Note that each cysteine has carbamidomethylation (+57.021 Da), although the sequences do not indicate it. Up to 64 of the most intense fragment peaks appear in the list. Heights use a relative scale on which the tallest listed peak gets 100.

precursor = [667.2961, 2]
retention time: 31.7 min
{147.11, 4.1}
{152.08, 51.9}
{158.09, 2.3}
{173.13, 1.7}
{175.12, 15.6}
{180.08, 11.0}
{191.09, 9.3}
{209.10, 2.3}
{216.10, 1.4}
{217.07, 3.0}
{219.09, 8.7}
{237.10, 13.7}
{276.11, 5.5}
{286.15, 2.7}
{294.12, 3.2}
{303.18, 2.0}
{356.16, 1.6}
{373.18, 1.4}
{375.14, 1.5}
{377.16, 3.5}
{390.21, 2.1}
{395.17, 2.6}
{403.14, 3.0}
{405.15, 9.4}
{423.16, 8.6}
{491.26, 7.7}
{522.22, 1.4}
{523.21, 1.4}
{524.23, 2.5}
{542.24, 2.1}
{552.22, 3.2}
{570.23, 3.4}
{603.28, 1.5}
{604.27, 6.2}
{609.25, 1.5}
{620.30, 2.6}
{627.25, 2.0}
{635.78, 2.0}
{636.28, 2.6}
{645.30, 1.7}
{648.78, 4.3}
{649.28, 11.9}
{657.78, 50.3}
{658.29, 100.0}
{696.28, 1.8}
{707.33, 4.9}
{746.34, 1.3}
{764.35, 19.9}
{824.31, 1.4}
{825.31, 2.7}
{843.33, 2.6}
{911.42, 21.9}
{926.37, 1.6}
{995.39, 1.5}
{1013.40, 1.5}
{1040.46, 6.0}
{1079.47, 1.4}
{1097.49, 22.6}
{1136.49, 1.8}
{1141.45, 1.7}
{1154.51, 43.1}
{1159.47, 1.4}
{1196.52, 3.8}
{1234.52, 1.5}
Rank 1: [+42.0106]-HGGEFGSETSQR
Conf.: likely, 80%
Observed mass: 1332.578 Da
Matched peaks:
| m/z | ion |
|---|---|
| 175.12 | y1 +R |
| 303.18 | y2 +Q |
| 390.21 | y3 +S |
| 491.26 | y4 +T |
| 620.30 | y5 +E |
| 707.33 | y6 +S |
| 764.35 | y7 +G |
| 911.42 | y8 +F |
| 1040.46 | y9 +E |
| 1097.49 | y10 +G |
| 1154.51 | y11 +G |
| 180.08 | b1 +[+42.0106]-H |
| 237.10 | b2 +G |
| 294.12 | b3 +G |
| 423.16 | b4 +E |
| 570.23 | b5 +F |
| 627.25 | b6 +G |
| 843.33 | b8 +SE |
| 1159.47 | b11 +TSQ |
| 158.09 | y1-17 |
| 286.15 | y2-17 |
| 373.18 | y3-17 |
| 746.34 | y7-18 |
| 1079.47 | y10-18 |
| 1136.49 | y11-18 |
| 219.09 | b2-18 |
| 276.11 | b3-18 |
| 405.15 | b4-18 |
| 552.22 | b5-18 |
| 609.25 | b6-18 |
| 696.28 | b7-18 |
| 825.31 | b8-18 |
| 926.37 | b9-18 |
| 1013.40 | b10-18 |
| 1141.45 | b11-18 |
| 152.08 | a1 |
| 209.10 | a2 |
| 395.17 | a4 |
| 542.24 | a5 |
| 658.29 | prec-18(2+) |
| 216.10 | int(SQ) |

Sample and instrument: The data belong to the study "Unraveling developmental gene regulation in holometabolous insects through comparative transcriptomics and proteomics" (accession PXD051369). Sampled organism(s): Bombyx mori. The proteins underwent trypsin digestion. The instrument in this experiment was Orbitrap Exploris 480; ions were fragmented by HCD.